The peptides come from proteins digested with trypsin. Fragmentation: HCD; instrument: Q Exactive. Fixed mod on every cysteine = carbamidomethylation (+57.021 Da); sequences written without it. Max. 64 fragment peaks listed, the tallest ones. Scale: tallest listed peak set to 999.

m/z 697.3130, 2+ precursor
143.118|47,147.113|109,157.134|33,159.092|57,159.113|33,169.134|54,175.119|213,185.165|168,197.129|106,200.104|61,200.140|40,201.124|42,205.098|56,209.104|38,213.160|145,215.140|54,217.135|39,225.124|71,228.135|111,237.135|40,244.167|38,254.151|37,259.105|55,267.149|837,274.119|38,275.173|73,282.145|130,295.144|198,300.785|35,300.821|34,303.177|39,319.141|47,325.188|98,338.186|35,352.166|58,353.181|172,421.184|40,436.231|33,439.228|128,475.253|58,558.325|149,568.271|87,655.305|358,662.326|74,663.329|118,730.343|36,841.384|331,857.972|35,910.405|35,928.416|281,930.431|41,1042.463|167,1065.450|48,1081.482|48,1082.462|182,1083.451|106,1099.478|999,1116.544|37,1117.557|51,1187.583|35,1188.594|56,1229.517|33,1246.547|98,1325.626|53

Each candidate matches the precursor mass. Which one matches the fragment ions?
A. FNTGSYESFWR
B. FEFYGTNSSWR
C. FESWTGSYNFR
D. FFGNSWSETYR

D, FFGNSWSETYR.

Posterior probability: 99%
Peak assignments: y(1)+ +R at 175.119 | y(2)+ +Y at 338.186 | y(3)+ +T at 439.228 | y(4)+ +E at 568.271 | y(5)+ +S at 655.305 | y(6)+ +W at 841.384 | y(7)+ +S at 928.416 | y(8)+ +N at 1042.463 | y(9)+ +G at 1099.478 | y(10)+ +F at 1246.547 | b(2)+ +FF at 295.144 | b(3)+ +G at 352.166 | y(7)-H2O+ at 910.405 | y(9)-NH3+ at 1082.462 | y(10)-NH3+ at 1229.517 | a(2)+ at 267.149 | int(FG) at 205.098 | int(GNS) at 259.105 | int(SW) at 274.119 | int(FGN) at 319.141 | imm. W at 159.092